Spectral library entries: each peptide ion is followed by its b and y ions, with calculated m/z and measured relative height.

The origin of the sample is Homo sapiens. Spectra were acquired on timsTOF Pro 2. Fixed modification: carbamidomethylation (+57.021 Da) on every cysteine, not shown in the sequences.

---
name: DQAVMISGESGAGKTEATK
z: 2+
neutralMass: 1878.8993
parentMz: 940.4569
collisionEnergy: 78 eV
productMz: [244.0928,315.1299,414.1983,545.2388,549.2878,677.3828,734.4043,805.4414,862.4629,1078.5375,1135.5590,1222.5909,1335.6750,1432.6737,1466.7156,1636.8210,1733.8010]
i: [47,100,43,49,40,52,33,35,39,35,53,90,30,18,38,39,9]
ion: ["b2","b3","b4","b5","y5","y6","y7","y8","y9","y11","y12","y13","y14","b15","y15","y17","b18"]

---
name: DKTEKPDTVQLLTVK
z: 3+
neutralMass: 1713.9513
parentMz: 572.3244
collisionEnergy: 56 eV
productMz: [244.1292,246.1812,345.1768,347.2289,407.7007,451.2895,458.2245,460.3130,474.2195,557.3293,571.7880,573.3970,602.3144,621.3768,628.3301,699.3672,701.4556,735.3959,736.4219,800.5240,814.3941,901.5717,915.4418,1014.5102,1016.5986,1113.6514,1142.5688,1241.7463,1255.6528]
i: [28,57,67,56,48,27,15,100,49,49,34,60,51,48,51,6,92,28,23,18,68,26,14,40,17,33,26,15,29]
ion: ["b2","y2","b3","y3","b7^2","y8^2","b8^2","y4","b4","y10^2","b10^2","y5","b5","y11^2","b11^2","b6","y6","b13^2","y13^2","y7","b7","y8","b8","b9","y9","y10","b10","y11","b11"]

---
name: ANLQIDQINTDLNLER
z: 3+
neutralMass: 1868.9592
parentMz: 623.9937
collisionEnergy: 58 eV
productMz: [175.1190,186.0873,209.1264,266.1479,299.1714,304.1616,417.2456,427.2299,531.2885,540.3140,544.2908,608.3200,644.3726,655.3409,722.3755,759.3995,783.3995,786.4048,860.4472,896.4836,974.4902,1087.5742,1215.6328,1330.6598,1443.7438,1453.7281]
i: [19,25,23,15,51,25,17,14,36,13,13,12,100,16,10,34,15,15,31,3,60,20,5,9,9,10]
ion: ["y1","b2","y3^2","y4^2","b3","y2","y3","b4","y4","b5","y9^2","y10^2","y5","b6","y12^2","y6","b7","y13^2","y7","b8","y8","y9","y10","y11","y12","b13"]

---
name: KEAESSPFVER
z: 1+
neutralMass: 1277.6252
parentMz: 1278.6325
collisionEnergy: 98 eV
productMz: [258.1448,304.1616,329.1819,403.2299,458.2245,545.2566,550.2984,632.2886,647.3511,729.3414,734.3832,821.4152,876.4098,950.4578,975.4782,1021.4949,1104.5208,1150.5375]
i: [24,34,73,32,47,24,19,100,73,22,83,83,35,17,39,34,14,22]
ion: ["b2","y2","b3","y3","b4","b5","y4","b6","y5","b7","y6","y7","b8","y8","b9","y9","b10","y10"]

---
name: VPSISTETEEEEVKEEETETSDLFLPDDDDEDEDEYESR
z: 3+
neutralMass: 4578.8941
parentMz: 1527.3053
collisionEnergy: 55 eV
productMz: [175.1190,284.1605,391.1936,397.2445,484.2766,554.2569,585.3243,683.2995,714.3668,798.3264,815.4146,844.3990,864.8032,921.3452,927.3690,944.4571,973.4417,994.8795,1042.3960,1073.4998,1088.4868,1139.0106,1171.4386,1202.5424,1240.0402,1286.4655,1296.5822,1331.5848,1370.1163,1401.4924,1426.6584,1430.6533,1511.5839,1516.5194,1558.7483,1575.6313,1625.1655,1631.5464,1647.7252,1687.7909,1689.6868,1728.5991,1754.2081,1816.8335,1818.7294,1827.2734,1841.6832,1933.7745,1945.8761,1988.7516]
i: [23,23,30,28,29,28,9,36,14,20,22,42,41,7,23,20,20,20,11,12,35,16,20,13,20,20,26,14,31,12,16,17,22,12,9,19,5,16,22,12,8,100,19,13,12,11,48,23,7,16]
ion: ["y1","b3","y3","b4","b5","y4","b6","y5","b7","y6","b8","b15^2","y14^2","y15^2","y7","b9","b17^2","y16^2","y8","b10","b19^2","b20^2","y9","b11","b22^2","y10","b23^2","b12","b24^2","y11","b25^2","b13","y25^2","y12","b14","y26^2","y27^2","y13","b29^2","b15","y28^2","y14","y29^2","b16","y30^2","b32^2","y15","y32^2","b17","y16"]

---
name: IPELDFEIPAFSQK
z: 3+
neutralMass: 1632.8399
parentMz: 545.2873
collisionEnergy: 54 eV
productMz: [211.1441,340.1867,362.2034,453.2708,509.2718,568.2977,580.3090,677.3617,715.3661,957.4928]
i: [77,53,58,56,60,26,100,37,88,29]
ion: ["b2","b3","y3","b4","y4","b5","y5","y6","b6","b8"]

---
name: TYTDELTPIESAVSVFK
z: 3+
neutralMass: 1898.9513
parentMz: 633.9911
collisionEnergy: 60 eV
productMz: [265.1183,294.1812,366.1660,369.2133,393.2496,480.2816,481.1929,538.8030,579.3501,610.2355,650.3872,710.3901,723.3196,737.4192,824.3672,866.4618,979.5459,1076.5986,1177.6464]
i: [79,100,58,26,28,86,53,57,84,43,42,43,39,37,25,27,19,41,80]
ion: ["b2","y2","b3","y7^2","y3","y4","b4","y10^2","y5","b5","y6","y13^2","b6","y7","b7","y8","y9","y10","y11"]

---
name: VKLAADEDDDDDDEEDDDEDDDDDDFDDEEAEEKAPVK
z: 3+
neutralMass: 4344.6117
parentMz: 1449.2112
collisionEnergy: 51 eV
productMz: [147.1128,341.2547,343.2340,412.2918,414.2711,436.2478,483.3289,542.3661,598.3559,622.8039,671.4086,680.3174,709.2837,727.3985,753.8516,800.4512,811.3651,842.4254,868.8785,871.4883,926.3920,957.4524,983.9055,1000.5309,1041.4189,1072.4794,1098.9324,1129.5735,1187.5062,1220.9672,1244.6005,1247.9285,1278.4806,1302.5332,1335.9941,1359.6274,1362.9553,1400.5154,1417.5602,1420.4689,1465.0367,1506.6958,1522.5502,1546.6028,1551.5165,1580.0636,1621.7228,1637.5771,1675.6454,1695.0906,1736.7498,1752.6040,1790.6722,1810.1176,1851.7767,1874.6388,1905.6992,1932.1523,1966.6813,1966.8036,1967.6709]
i: [63,72,62,72,78,74,53,48,100,91,63,58,52,24,45,48,90,64,25,61,22,9,20,32,50,28,67,56,45,45,9,21,47,62,55,56,36,56,20,49,19,48,66,31,48,38,46,40,20,46,23,53,20,18,23,23,20,27,38,38,45]
ion: ["y1","b3","y3","b4","y4","y8^2","b5","y5","b6","y11^2","y6","y12^2","b13^2","b7","y13^2","y7","y14^2","b8","y15^2","y8","y16^2","b9","y17^2","y9","y18^2","b10","y19^2","y10","b11","y21^2","y11","b22^2","y22^2","b12","y23^2","y12","b24^2","y24^2","b13","b25^2","y25^2","y13","y26^2","b14","b27^2","y27^2","y14","y28^2","b15","y29^2","y15","y30^2","b16","y31^2","y16","y32^2","b17","y33^2","b34^2","y17","y34^2"]

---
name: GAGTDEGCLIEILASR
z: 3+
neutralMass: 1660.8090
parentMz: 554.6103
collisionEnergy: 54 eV
productMz: [262.1510,333.1881,446.2722,559.3562,588.2260,688.3988,748.2567,767.3825,801.4828,861.3407,1131.6190]
i: [9,27,25,100,13,28,10,22,18,25,4]
ion: ["y2","y3","y4","y5","b7","y6","b8","y14^2","y7","b9","y10"]